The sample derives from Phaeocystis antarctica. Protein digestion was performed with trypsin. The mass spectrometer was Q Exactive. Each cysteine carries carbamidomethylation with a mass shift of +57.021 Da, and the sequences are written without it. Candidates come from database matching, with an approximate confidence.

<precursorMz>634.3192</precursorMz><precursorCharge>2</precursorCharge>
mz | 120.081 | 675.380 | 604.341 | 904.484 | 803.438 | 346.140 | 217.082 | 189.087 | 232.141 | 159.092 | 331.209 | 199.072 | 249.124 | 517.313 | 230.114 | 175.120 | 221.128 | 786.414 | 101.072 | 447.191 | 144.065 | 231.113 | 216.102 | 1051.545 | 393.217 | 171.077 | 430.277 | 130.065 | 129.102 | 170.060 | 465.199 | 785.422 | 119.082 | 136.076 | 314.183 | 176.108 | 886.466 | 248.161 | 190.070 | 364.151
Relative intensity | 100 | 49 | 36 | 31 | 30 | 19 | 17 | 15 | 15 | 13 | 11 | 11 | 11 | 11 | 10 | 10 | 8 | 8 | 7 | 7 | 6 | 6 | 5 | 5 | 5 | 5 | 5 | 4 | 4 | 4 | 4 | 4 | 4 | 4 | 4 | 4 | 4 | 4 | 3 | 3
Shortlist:
1) DTFTQASSVVGR | 99%
Elemental formula: C53H86N16O20
Calculated mass: 1266.6204 Da
Matched intensity: 87%
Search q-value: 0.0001
Source protein: VCBS repeat-containing protein (PANT1444_LOCUS15376, A0A7S0EZN5)
Protein positions: 227-238
Taxon: Phaeocystis antarctica
Measured neutral mass: 1266.624 Da
Peak assignments: 175.120 = y1, 232.141 = y2, 331.209 = y3, 430.277 = y4, 517.313 = y5, 604.341 = y6, 675.380 = y7, 803.438 = y8, 904.484 = y9, 1051.545 = y10, 217.082 = b2, 364.151 = b3, 465.199 = b4, 314.183 = y3-17, 785.422 = y8-18, 786.414 = y8-17, 393.217 = y8-18^2, 199.072 = b2-18, 346.140 = b3-18, 447.191 = b4-18, 189.087 = a2, 221.128 = internal TF-28, 230.114 = internal TQ, 231.113 = internal TF-18, 249.124 = internal TF, 101.072 = imm(Q), 120.081 = imm(F)